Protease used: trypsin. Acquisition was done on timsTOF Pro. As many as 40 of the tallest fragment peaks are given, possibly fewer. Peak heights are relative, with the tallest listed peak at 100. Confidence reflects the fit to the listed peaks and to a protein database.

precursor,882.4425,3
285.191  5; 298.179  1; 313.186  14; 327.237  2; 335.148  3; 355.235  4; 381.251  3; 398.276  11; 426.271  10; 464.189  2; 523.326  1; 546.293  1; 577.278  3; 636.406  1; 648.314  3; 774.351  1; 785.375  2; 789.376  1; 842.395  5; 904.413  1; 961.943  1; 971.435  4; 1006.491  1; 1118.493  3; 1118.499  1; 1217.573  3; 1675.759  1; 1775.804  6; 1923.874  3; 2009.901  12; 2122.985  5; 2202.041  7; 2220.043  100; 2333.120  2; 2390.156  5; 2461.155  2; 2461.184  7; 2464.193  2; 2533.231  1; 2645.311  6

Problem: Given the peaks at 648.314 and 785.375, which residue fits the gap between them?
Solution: The observed gap, 137.061, agrees with the residue mass of histidine (H), 137.059.

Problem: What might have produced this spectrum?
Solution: IAAGLPLSFTQDDVVFEGHAIEC[+57.0215]R (confidence 99%)

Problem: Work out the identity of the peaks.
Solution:
ion	m/z
y2 +C[+57.0215]R	335.148
y3 +E	464.189
y4 +I	577.278
y5 +A	648.314
y6 +H	785.375
y7 +G	842.395
y8 +E	971.435
y9 +F	1118.499
y10 +V	1217.573
y15	1775.804
y16^2 +F	961.943
y17 +S	2009.901
y18 +L	2122.985
y19 +P	2220.043
y20 +L	2333.120
y21 +G	2390.156
y22 +A	2461.184
b4	313.186
b5 +L	426.271
b6 +P	523.326
b7 +L	636.406
y19-H2O	2202.041
a4	285.191
a5	398.276
precursor	2645.311
int GLPL	381.251
int PLSFT	546.293

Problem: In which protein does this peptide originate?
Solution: Biotin carboxylase (CCNA_01961, A0A0H3CAS3), residues 314 to 337.

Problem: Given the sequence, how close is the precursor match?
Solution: The theoretical value, m/z 882.4391, yields a relative error of +3.8 ppm.

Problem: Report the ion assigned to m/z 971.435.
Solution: m/z 971.435 is labelled y8, which refers to the last 8 residues (EGHAIECR), charge 1+.